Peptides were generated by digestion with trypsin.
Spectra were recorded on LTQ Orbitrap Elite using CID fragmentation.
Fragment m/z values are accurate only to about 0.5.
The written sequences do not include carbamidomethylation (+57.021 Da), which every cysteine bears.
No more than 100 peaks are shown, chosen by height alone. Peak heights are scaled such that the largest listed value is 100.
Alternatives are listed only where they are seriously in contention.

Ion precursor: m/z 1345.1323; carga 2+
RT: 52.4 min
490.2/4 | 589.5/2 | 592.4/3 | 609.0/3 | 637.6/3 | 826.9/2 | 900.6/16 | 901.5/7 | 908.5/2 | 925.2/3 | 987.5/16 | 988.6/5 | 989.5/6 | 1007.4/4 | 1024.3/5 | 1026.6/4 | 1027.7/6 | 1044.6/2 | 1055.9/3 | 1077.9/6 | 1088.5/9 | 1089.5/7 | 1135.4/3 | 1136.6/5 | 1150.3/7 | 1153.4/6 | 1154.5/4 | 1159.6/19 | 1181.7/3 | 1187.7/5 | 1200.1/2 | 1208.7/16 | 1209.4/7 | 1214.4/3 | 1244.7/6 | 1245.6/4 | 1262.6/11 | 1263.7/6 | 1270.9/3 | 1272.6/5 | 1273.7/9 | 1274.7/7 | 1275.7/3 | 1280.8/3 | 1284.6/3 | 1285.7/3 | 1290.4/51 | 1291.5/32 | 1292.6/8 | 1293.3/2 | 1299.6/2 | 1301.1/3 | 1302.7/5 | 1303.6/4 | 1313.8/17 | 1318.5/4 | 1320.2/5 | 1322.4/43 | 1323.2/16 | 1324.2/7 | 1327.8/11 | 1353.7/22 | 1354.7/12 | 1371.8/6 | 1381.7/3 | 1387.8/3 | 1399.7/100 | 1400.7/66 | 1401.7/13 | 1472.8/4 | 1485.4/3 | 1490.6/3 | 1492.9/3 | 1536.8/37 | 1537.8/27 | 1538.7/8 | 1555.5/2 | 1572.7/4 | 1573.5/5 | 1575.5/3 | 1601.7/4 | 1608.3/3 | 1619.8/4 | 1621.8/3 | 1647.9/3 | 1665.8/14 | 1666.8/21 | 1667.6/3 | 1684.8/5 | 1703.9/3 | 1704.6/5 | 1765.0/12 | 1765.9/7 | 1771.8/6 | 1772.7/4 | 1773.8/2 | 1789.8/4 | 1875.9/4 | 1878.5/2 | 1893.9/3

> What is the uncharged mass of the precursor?
That works out to 2688.250 Da: (m/z − 1.00728) × 2.

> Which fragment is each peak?
y(3) +EWR (490.2), y(7) (900.6), y(8) +S (987.5), y(9) +T (1088.5), y(10) +V (1187.7), y(11) +S[Formyl] (1302.7), y(12) +P (1399.7), y(13) +H (1536.8), y(14) +E (1665.8), y(15) +V (1765.0), y(20)^2 (1208.7), b(10) (1153.4), b(11) +H (1290.4), b(14) +PS[Formyl]V (1601.7), b(16) +TS (1789.8), y(12)-18 (1381.7), y(16)-17 (1875.9), b(8)-17 (908.5), b(9)-17 (1007.4), b(10)-18 (1135.4), b(11)-18 (1272.6), b(15)-18 (1684.8), b(16)-18 (1771.8), a(11) (1262.6), y(7) 13C (901.5), y(8) 13C (988.6), y(9) 13C (1089.5), b(10) 13C (1154.5), b(11) 13C (1291.5), y(11) 13C (1303.6), y(12) 13C (1400.7), y(13) 13C (1537.8), y(15) 13C (1765.9)

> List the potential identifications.
SGEVYTCQVEHPS[Formyl]VTSPLTVEWR (confidence 85%)

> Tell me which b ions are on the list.
b10, b11, b14 and b16.

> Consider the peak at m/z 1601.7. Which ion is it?
Peak m/z 1601.7 -> b(14): the first 14 residues (SGEVYTCQVEHPSV), charge 1+.